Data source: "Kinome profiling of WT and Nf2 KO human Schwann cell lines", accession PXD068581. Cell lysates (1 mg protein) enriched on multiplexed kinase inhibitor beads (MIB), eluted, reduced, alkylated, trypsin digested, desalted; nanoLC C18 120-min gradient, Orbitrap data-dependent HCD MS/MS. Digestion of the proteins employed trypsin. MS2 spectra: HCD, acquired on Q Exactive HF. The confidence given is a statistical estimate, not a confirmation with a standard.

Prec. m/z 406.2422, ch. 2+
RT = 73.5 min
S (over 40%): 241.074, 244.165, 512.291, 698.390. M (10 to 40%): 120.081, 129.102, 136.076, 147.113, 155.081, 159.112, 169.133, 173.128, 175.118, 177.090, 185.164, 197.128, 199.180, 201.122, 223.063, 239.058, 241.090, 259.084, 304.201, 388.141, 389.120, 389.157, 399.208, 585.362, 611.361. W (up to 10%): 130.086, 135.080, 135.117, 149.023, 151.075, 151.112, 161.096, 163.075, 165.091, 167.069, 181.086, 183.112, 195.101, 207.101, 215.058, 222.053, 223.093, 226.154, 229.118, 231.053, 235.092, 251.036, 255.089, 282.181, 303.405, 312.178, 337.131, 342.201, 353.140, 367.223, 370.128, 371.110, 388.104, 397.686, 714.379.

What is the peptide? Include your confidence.
LSVLSHR, near certain

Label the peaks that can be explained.
173.13 -> a2 | 175.12 -> y1 | 183.11 -> b2-H2O | 201.12 -> b2 | 282.18 -> b3-H2O | 312.18 -> y2 | 399.21 -> y3 | 512.29 -> y4 | 611.36 -> y5 | 698.39 -> y6

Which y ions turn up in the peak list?
y1, y2, y3, y4, y5 and y6.

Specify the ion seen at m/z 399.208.
Ion: y3. m/z: 399.208. Corresponds to the last 3 residues (SHR), charge 1+.